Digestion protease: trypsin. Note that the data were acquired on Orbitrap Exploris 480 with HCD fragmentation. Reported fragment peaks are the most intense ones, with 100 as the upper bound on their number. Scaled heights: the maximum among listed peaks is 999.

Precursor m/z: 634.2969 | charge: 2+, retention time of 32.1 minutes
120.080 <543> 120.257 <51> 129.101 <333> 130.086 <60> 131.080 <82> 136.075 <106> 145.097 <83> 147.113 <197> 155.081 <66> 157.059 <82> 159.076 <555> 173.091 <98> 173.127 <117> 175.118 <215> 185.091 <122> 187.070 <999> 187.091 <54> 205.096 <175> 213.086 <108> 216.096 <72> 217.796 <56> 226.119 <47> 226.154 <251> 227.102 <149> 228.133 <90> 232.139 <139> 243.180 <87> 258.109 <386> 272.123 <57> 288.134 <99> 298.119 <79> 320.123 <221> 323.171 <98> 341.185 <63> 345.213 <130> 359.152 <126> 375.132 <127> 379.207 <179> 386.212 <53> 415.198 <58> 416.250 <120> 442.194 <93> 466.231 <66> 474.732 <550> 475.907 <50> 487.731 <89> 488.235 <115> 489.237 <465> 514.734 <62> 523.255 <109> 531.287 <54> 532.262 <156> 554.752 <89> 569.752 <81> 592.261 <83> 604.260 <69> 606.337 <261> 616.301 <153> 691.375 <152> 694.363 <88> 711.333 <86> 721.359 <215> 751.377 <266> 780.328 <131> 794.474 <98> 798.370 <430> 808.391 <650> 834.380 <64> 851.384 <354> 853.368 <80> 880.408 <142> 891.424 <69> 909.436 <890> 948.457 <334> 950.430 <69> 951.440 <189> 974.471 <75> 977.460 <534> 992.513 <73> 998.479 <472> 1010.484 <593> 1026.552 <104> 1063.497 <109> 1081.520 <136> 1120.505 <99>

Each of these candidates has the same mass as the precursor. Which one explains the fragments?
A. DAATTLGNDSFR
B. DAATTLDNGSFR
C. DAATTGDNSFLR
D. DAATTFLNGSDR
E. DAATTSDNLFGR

Pick E, DAATTSDNLFGR.

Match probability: 99%
Peak annotations:
ion	m/z
b2	187.070
y8	909.436
y7	808.391
y9	1010.484
a2	159.076
immonium F	120.080
b3	258.109
y5	606.337
y6	721.359
y1	175.118
y3	379.207
int FG	205.096
y10-18^2	532.262
y2	232.139
y10	1081.520
b4	359.152
int AT	173.091
b5-18	442.194
int NL	228.133
int AT-28	145.097
y8-18	891.424
int AT-18	155.081